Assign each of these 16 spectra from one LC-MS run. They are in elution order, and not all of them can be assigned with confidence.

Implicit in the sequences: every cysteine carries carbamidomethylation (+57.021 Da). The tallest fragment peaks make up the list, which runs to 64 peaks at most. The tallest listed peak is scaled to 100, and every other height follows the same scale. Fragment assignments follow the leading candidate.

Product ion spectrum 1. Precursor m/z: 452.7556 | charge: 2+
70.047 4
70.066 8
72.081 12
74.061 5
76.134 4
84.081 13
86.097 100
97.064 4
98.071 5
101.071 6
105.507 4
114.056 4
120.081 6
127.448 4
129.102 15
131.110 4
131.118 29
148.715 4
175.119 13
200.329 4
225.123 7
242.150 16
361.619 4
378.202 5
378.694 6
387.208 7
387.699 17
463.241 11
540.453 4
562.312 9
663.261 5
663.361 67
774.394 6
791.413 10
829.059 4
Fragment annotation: 72.081: Imm-V, 74.061: Imm-T, 84.081: Imm-K-NH3, 86.097: Imm-L/I, 101.071: Imm-Q, 175.119: y1, 225.123: b2-NH3, 242.150: b2, 387.208: y6-H2O(2+), 387.699: y6-NH3(2+), 463.241: y3, 562.312: y4, 663.361: y5, 774.394: y6-NH3, 791.413: y6
Assignment: IQTVCKR
How sure: 90%
Modified residues: only the fixed ones; Formula: C37H69N13O11S; Share of listed intensity explained: 70%; Organism: Pseudoramibacter alactolyticus

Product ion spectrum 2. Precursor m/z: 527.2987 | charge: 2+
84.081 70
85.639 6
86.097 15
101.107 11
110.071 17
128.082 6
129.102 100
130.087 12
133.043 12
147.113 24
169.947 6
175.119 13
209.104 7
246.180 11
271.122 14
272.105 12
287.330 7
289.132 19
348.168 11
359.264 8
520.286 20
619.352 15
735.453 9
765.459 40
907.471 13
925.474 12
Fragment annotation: 84.081: Imm-K-NH3, 86.097: Imm-L/I, 101.107: a1, 110.071: Imm-H, 129.102: y1-H2O, 130.087: y1-NH3, 133.043: Imm-C(cam), 147.113: y1, 209.104: internal-HA, 246.180: y2, 271.122: b2-H2O, 272.105: b2-NH3, 289.132: b2, 348.168: b6(2+), 359.264: y3, 520.286: internal-PTHAL, 619.352: internal-PTHALV, 765.459: y7, 907.471: b8
Assignment: KCPTHALVK
How sure: 95%
Modified residues: only the fixed ones; Formula: C46H80N14O12S; Share of listed intensity explained: 88%; Organism: Pseudoramibacter alactolyticus

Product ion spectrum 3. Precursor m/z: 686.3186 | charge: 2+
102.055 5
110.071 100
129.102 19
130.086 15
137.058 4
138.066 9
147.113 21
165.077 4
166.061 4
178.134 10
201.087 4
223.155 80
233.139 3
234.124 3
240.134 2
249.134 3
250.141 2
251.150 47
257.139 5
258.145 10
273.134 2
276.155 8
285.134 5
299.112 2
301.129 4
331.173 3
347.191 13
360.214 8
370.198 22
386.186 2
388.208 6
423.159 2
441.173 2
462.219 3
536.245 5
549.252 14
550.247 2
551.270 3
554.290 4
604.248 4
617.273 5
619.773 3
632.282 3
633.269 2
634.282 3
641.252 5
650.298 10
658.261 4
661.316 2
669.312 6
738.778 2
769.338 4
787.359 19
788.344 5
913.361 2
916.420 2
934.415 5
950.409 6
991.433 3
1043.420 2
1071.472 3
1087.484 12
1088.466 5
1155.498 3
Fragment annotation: none
Assignment: not identified

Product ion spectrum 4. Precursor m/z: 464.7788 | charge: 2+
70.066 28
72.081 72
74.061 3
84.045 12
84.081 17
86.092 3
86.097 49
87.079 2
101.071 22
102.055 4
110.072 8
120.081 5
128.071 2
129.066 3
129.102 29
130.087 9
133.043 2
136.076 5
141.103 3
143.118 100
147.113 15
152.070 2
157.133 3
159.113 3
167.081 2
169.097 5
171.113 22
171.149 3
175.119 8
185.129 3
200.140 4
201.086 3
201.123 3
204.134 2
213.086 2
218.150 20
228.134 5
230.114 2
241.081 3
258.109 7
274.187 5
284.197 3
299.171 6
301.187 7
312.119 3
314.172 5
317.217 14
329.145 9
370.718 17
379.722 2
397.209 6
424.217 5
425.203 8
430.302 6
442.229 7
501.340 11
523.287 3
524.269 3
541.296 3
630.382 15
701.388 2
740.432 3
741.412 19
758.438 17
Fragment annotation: 72.081: Imm-V, 84.045: Imm-E-H2O, 84.081: Imm-K-NH3, 86.097: Imm-L/I, 101.071: Imm-Q, 102.055: Imm-E, 129.102: y1-H2O, 130.087: y1-NH3, 143.118: a2, 147.113: y1, 157.133: internal-AL-CO, 171.113: b2, 185.129: internal-AL, 200.140: y2-H2O, 201.086: internal-EA, 201.123: y2-NH3, 218.150: y2, 228.134: internal-VQ, 230.114: internal-QE-CO, 258.109: internal-QE, 284.197: internal-ALV, 299.171: b3, 314.172: internal-EAL, 317.217: y3, 329.145: internal-QEA, 370.718: y7-H2O(2+), 379.722: y7(2+), 430.302: y4, 442.229: internal-QEAL, 501.340: y5, 630.382: y6, 740.432: y7-H2O, 741.412: y7-NH3, 758.438: y7
Assignment: AVQEALVAK
How sure: 98%
Modified residues: none; Formula: C41H73N11O13; Share of listed intensity explained: 79%; Organism: Pseudoramibacter alactolyticus

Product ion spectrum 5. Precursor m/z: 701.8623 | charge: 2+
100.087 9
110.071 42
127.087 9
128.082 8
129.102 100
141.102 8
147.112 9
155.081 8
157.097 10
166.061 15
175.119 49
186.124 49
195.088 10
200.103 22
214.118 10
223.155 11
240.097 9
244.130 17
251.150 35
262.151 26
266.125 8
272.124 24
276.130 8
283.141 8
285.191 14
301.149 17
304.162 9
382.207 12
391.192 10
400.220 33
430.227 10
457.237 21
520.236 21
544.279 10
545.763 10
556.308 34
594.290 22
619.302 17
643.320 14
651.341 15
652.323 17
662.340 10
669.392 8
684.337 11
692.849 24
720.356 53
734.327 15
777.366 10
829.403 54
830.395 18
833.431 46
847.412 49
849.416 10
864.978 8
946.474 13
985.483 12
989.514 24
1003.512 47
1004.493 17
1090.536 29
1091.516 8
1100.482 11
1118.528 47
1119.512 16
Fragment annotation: none
Assignment: no reliable match

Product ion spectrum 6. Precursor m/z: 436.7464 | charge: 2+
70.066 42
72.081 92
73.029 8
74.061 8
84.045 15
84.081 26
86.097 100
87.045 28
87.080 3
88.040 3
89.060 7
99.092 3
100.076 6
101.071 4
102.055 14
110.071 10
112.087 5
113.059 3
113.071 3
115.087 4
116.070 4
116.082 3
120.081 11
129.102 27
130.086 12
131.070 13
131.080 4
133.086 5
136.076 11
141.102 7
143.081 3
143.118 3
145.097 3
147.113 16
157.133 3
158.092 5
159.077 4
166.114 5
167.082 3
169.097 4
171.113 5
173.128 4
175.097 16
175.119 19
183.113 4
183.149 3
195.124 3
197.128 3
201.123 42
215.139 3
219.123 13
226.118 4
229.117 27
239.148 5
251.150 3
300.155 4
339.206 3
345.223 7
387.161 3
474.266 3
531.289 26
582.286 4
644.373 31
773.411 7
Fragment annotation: 72.081: Imm-V, 84.045: Imm-E-H2O, 86.097: Imm-L/I, 102.055: Imm-E, 112.087: Imm-R-NH3, 143.118: internal-IG-CO, 158.092: y1-NH3, 171.113: internal-IG, 175.119: y1, 201.123: a2, 229.117: b2, 300.155: internal-EIG, 345.223: y3, 474.266: y4, 531.289: y5, 644.373: y6, 773.411: y7
Assignment: VEIGEVAR
How sure: 90%
Modified residues: none; Formula: C37H65N11O13; Share of listed intensity explained: 53%; Organism: Pseudoramibacter alactolyticus

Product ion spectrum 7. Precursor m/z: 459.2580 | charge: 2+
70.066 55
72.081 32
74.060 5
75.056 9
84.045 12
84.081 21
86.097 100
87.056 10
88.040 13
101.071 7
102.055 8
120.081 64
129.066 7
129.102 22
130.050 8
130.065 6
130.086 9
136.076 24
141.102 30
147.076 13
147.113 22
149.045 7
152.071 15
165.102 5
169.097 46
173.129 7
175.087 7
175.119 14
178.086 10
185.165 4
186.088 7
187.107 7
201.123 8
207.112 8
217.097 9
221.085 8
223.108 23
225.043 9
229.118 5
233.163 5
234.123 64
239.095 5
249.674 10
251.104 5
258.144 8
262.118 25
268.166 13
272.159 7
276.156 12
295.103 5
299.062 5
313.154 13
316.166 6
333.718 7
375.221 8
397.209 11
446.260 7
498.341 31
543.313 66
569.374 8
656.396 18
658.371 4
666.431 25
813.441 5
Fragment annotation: 70.066: Imm-P, 72.081: Imm-V, 84.045: Imm-E-H2O, 84.081: Imm-K-NH3, 86.097: Imm-L/I, 87.056: a1, 102.055: Imm-E, 120.081: Imm-F, 129.102: y1-H2O, 130.086: y1-NH3, 141.102: internal-PA-CO, 147.113: y1, 169.097: internal-PA, 201.123: internal-VE-CO, 229.118: internal-VE, 234.123: a2, 258.144: y2-H2O, 262.118: b2, 268.166: internal-PAV, 272.159: y5(2+), 276.156: y2, 375.221: y3, 397.209: internal-PAVE, 446.260: y4, 543.313: y5, 656.396: y6
Assignment: NFIPAVEK
How sure: 95%
Modified residues: none; Formula: C43H68N10O12; Share of listed intensity explained: 65%; Organism: Pseudoramibacter alactolyticus

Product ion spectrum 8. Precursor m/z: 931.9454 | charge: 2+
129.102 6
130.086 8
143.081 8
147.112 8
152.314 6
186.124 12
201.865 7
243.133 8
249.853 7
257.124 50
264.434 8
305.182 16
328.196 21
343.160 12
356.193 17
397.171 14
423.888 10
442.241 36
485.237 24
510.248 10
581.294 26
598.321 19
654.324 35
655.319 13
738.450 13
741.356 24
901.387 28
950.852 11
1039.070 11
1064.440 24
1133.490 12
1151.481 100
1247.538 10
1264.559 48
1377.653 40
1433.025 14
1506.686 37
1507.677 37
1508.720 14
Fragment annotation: none
Assignment: unknown

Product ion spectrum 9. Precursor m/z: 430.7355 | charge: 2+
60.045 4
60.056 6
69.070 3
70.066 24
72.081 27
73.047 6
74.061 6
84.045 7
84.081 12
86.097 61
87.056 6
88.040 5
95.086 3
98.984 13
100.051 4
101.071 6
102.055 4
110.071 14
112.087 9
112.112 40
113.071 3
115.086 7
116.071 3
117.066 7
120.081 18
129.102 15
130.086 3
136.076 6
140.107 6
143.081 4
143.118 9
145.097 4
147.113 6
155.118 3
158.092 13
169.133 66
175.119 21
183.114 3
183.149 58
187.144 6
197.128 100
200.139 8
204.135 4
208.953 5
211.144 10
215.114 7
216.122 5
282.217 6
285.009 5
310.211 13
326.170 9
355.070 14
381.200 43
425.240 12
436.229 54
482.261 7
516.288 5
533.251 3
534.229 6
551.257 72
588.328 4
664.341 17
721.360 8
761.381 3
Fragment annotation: none
Assignment: unknown

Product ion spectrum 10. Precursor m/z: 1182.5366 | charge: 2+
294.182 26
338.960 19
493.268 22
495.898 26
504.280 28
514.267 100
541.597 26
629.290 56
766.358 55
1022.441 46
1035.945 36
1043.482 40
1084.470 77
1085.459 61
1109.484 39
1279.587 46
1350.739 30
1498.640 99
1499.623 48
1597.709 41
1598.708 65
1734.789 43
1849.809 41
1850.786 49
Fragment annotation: none
Assignment: none found

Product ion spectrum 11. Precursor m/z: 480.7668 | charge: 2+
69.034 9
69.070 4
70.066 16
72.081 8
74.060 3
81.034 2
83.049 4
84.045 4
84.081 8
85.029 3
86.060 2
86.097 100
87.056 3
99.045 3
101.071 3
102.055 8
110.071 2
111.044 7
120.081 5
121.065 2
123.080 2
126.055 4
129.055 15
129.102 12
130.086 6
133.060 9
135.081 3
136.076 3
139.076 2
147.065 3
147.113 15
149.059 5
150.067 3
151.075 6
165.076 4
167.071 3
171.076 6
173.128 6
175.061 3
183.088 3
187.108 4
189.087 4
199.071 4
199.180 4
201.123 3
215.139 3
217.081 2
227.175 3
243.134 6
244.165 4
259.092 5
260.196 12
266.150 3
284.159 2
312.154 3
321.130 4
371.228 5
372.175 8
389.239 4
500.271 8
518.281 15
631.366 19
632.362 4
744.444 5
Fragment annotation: 74.060: Imm-T, 84.045: Imm-E-H2O, 84.081: Imm-K-NH3, 86.097: Imm-L/I, 102.055: Imm-E, 129.102: y1-H2O, 130.086: y1-NH3, 147.113: y1, 189.087: a2, 199.071: b2-H2O, 217.081: b2, 260.196: y2, 312.154: b3-H2O, 372.175: internal-LEE, 631.366: y5, 744.444: y6
Assignment: DTLEEIIK
How sure: 50%

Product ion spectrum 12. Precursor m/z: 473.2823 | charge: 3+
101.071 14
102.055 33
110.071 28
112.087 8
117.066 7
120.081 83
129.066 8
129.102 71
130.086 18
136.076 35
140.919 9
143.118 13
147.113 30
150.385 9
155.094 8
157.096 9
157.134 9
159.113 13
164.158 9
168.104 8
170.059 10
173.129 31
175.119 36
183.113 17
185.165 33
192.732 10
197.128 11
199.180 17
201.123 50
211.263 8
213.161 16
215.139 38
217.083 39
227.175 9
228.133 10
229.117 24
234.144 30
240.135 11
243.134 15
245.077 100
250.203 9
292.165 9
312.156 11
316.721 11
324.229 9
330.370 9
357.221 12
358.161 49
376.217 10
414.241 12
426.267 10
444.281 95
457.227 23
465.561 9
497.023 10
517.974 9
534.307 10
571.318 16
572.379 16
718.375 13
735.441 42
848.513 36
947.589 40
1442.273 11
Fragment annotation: 102.055: Imm-E, 129.102: y1-H2O, 130.086: y1-NH3, 136.076: Imm-Y, 147.113: y1, 201.123: a2, 229.117: b2, 234.144: y2, 358.161: b3, 426.267: y4-H2O, 444.281: y4, 457.227: internal-DEIV, 572.379: y5, 735.441: y6, 848.513: y7, 947.589: y8
Assignment: IDEIVLYKPLSK
How sure: 99%
Modified residues: none; Formula: C67H112N14O19; Share of listed intensity explained: 42%; Organism: Pseudoramibacter alactolyticus

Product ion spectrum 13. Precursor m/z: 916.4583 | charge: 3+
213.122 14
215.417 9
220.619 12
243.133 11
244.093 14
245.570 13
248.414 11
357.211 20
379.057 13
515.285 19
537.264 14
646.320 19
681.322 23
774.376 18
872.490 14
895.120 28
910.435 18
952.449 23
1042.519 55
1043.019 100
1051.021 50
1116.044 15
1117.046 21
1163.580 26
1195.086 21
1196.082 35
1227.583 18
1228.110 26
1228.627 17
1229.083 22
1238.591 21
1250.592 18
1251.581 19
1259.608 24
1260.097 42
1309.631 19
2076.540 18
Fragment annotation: none
Assignment: unknown

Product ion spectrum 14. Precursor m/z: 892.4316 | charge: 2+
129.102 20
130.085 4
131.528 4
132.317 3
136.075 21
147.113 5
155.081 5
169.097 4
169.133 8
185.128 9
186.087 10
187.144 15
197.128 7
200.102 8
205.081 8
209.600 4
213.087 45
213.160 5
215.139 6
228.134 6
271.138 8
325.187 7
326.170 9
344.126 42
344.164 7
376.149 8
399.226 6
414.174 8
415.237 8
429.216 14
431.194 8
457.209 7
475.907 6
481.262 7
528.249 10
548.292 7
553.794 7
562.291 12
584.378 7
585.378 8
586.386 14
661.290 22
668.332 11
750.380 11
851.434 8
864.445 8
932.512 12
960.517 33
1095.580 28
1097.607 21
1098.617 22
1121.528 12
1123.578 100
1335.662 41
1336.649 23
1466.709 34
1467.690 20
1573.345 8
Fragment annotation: 136.075: Imm-Y, 185.128: internal-IA, 187.144: a2, 197.128: b2-H2O, 205.081: y2, 213.087: internal-PD, 215.139: b2, 344.126: internal-PDM, 376.149: internal-YPD, 431.194: y4-H2O, 528.249: internal-PDMIA, 562.291: b9(2+), 661.290: y6, 668.332: b11(2+), 750.380: b6, 960.517: b8, 1095.580: a9, 1123.578: b9, 1335.662: b11, 1466.709: b12
Assignment: TLTDRYPLYPDMIAD
How sure: 90%
Modified residues: none; Formula: C80H122N18O26S; Share of listed intensity explained: 58%; Organism: Pseudoramibacter alactolyticus

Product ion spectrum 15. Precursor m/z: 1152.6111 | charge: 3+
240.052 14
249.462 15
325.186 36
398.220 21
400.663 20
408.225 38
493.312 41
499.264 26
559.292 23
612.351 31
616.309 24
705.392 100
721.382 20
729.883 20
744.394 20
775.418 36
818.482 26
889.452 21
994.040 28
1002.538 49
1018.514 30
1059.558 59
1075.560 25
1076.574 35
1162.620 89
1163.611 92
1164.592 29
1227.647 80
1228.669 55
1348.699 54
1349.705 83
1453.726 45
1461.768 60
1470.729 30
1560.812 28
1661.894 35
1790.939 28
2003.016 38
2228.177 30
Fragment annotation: none
Assignment: no confident match

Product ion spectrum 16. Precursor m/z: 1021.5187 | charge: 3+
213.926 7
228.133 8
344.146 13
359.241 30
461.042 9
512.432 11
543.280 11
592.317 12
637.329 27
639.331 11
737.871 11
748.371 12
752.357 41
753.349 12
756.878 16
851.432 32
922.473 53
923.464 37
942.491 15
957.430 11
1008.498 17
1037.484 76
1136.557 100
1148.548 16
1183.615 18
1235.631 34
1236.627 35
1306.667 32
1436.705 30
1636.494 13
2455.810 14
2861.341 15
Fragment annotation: none
Assignment: no reliable match

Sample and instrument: The study's record names Anaerostipes caccae and Pseudoramibacter alactolyticus. Enzymatic digestion was performed using trypsin. Peptides were fragmented with HCD and the spectra were recorded on Q Exactive.